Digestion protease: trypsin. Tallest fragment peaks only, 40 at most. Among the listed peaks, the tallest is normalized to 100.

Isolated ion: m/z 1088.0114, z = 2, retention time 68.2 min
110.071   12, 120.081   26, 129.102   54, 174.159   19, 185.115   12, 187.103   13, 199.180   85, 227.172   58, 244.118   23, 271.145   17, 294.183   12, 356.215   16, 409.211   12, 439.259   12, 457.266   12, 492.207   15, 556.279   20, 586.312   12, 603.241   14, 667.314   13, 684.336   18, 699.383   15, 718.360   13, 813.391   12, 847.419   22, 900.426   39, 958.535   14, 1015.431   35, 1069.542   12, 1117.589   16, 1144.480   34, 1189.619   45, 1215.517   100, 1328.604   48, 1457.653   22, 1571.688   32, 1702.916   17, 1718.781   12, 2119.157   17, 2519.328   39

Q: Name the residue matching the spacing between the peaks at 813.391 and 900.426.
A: Gap of 87.035 observed, consistent with residue mass 87.032 for serine (S).

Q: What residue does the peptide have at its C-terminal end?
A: Phenylalanine [F].

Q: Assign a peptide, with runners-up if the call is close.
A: {"LIETFNEIAEDSEQFDKF": "almost certain"}

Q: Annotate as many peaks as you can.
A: 1215.517 y10, 199.180 a2, 227.172 b2, 1328.604 y11, 900.426 y7, 1015.431 y8, 1144.480 y9, 1571.688 y13, 120.081 immonium F, 847.419 b7, 1457.653 y12, 556.279 y4, 684.336 y5, 356.215 b3, 492.207 internal ETFN, 667.314 y5-NH3, 813.391 y6, 439.259 b4-H2O, 294.183 y2, 409.211 y3, 1718.781 y14, 457.266 b4

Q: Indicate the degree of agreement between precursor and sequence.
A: Expected m/z 1088.0100; deviation +1.2 ppm.

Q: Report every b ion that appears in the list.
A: b2, b3, b4 and b7.

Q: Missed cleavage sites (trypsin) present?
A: 1 (after K17).